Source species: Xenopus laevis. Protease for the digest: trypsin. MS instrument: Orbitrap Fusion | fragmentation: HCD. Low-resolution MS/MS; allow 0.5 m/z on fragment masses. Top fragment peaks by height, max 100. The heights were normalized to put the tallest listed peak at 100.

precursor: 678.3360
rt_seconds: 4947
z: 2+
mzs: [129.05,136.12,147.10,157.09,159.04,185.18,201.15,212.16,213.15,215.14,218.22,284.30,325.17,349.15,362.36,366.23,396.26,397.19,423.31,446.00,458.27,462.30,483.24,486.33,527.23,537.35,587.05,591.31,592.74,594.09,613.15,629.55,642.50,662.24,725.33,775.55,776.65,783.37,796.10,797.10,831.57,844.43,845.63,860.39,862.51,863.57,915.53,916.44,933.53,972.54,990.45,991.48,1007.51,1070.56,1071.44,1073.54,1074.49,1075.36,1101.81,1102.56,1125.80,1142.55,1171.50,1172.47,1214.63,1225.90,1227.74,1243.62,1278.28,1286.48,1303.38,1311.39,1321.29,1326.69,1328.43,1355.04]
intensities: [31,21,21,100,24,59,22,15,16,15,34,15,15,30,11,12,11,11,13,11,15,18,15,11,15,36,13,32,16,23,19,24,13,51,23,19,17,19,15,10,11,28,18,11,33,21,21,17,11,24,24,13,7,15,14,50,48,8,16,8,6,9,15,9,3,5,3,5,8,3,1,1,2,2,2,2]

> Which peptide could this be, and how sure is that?
AIT(+79.97)GASLAEIMAK (0.95)

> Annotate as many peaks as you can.
157.09 [a2], 185.18 [b2], 662.24 [y6], 1073.54 [y11-98], 537.35 [y11-98^2], 218.22 [y2], 862.51 [y8], 591.31 [y5], 129.05 [y1-18], 349.15 [y3], 844.43 [y8-18], 629.55 [precursor-98^2], 990.45 [y10], 972.54 [y10-18], 201.15 [y2-17], 915.53 [y9-18], 863.57 [y8 13C], 147.10 [y1], 775.55 [y7], 462.30 [y4], 483.24 [b6-98], 325.17 [b4-98], 1171.50 [y11], 991.48 [y10 13C], 423.31 [b4], 366.23 [b3], 933.53 [y9], 396.26 [b5-98], 1172.47 [y11 13C], 1007.51 [b10]

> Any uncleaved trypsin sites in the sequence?
No missed sites.

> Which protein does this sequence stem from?
Large ribosomal subunit protein eL24 (rpl24.S, A0A1L8H8B8), residues 81 to 93; it is shared, with other genes numbering 1.

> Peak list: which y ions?
y1, y2, y3, y4, y5, y6, y7, y8, y9, y10 and y11.

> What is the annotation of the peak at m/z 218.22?
That's y2 at m/z 218.22, in other words the last 2 residues (AK), charge 1+.